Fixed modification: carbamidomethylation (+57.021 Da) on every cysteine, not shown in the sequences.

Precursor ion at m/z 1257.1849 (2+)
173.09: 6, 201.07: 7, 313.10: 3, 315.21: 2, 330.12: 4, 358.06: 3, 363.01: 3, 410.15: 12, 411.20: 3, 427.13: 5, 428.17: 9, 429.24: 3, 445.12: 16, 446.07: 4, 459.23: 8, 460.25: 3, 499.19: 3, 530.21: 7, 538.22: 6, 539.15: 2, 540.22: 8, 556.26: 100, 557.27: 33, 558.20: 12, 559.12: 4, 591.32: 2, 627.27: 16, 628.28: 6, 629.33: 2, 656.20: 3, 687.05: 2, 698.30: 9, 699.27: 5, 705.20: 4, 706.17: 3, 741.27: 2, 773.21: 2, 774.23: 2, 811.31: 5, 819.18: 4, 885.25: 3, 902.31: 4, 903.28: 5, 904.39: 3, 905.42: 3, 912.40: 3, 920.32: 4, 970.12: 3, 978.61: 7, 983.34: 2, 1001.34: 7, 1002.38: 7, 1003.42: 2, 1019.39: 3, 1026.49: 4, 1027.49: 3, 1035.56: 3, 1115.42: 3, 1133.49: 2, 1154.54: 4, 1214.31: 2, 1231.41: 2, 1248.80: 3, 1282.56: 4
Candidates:
1) SLEDIFNTVLVQQNTLAAPPSKK, probability 99%
Molecular formula: C112H185N29O36 | Calculated monoisotopic mass: 2512.3537 Da | Organism: Drosophila melanogaster
Matched peaks:
173.09: 6 (a2), 201.07: 7 (b2), 313.10: 3 (n/a), 315.21: 2 (n/a), 330.12: 4 (b3), 358.06: 3 (n/a), 363.01: 3 (n/a), 410.15: 12 (n/a), 411.20: 3 (n/a), 427.13: 5 (b4-H2O), 428.17: 9 (b4-NH3), 429.24: 3 (b4-NH3 13C), 445.12: 16 (b4), 446.07: 4 (b4 13C), 459.23: 8 (y4), 460.25: 3 (y4 13C), 499.19: 3 (n/a), 530.21: 7 (a5), 538.22: 6 (y5-H2O), 539.15: 2 (n/a), 540.22: 8 (b5-H2O), 556.26: 100 (y5), 557.27: 33 (y5 13C), 558.20: 12 (b5), 559.12: 4 (b5 13C), 591.32: 2 (n/a), 627.27: 16 (y6), 628.28: 6 (y6 13C), 629.33: 2 (n/a), 656.20: 3 (n/a), 687.05: 2 (n/a), 698.30: 9 (y7), 699.27: 5 (y7 13C), 705.20: 4 (b6), 706.17: 3 (n/a), 741.27: 2 (n/a), 773.21: 2 (n/a), 774.23: 2 (n/a), 811.31: 5 (y8), 819.18: 4 (n/a), 885.25: 3 (n/a), 902.31: 4 (b8-H2O), 903.28: 5 (b8-NH3), 904.39: 3 (b8-NH3 13C), 905.42: 3 (n/a), 912.40: 3 (y9), 920.32: 4 (b8), 970.12: 3 (n/a), 978.61: 7 (y18++), 983.34: 2 (n/a), 1001.34: 7 (b9-H2O), 1002.38: 7 (b9-NH3), 1003.42: 2 (b9-NH3 13C), 1019.39: 3 (b9), 1026.49: 4 (y10), 1027.49: 3 (n/a), 1035.56: 3 (n/a), 1115.42: 3 (b10-NH3), 1133.49: 2 (n/a), 1154.54: 4 (y11), 1214.31: 2 (n/a), 1231.41: 2 (n/a), 1248.80: 3 (n/a), 1282.56: 4 (y12)

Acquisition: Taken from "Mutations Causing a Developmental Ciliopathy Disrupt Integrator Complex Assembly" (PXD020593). Species in the dataset: Drosophila melanogaster and Homo sapiens. The sample: strain: S2. Digestion was done with trypsin. MS instrument: Orbitrap Fusion. Fragment tolerance: 0.5 m/z.